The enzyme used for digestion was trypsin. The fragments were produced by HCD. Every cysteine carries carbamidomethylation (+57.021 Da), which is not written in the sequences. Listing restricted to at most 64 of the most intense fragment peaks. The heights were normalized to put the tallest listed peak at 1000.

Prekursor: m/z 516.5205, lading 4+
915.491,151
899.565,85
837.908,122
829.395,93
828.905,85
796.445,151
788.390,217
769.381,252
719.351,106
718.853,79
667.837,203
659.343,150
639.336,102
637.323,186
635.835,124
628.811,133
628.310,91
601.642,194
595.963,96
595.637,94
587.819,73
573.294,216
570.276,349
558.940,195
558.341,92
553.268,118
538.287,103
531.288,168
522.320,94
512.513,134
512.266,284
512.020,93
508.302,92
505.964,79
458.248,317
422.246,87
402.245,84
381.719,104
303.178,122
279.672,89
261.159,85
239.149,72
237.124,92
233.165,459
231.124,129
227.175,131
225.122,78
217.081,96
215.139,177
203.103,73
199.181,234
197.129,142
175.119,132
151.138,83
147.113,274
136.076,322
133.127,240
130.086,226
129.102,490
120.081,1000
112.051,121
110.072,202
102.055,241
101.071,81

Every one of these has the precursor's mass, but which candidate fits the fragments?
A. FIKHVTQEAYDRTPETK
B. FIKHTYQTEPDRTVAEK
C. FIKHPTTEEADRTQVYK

It's B: FIKHTYQTEPDRTVAEK.

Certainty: 0.99
Assignments:
120.081  immonium F
129.102  y1-H2O
233.165  a2
136.076  immonium Y
458.248  y8++
512.266  precursor-NH3++++
147.113  y1
769.381  y13++
102.055  immonium E
130.086  y1-NH3
573.294  y10++
110.072  immonium H
558.940  y14+++
601.642  y15+++
637.323  y11++
915.491  y8
512.513  precursor-NH3++++ M+1
628.811  y11-NH3++
837.908  y14++
719.351  y12++ M+1
639.336  y16+++
829.395  y14-NH3++
512.020  precursor-H2O++++
508.302  b4-H2O
628.310  y11-H2O++
828.905  y14-H2O++
261.159  b2
101.071  immonium Q
718.853  y12++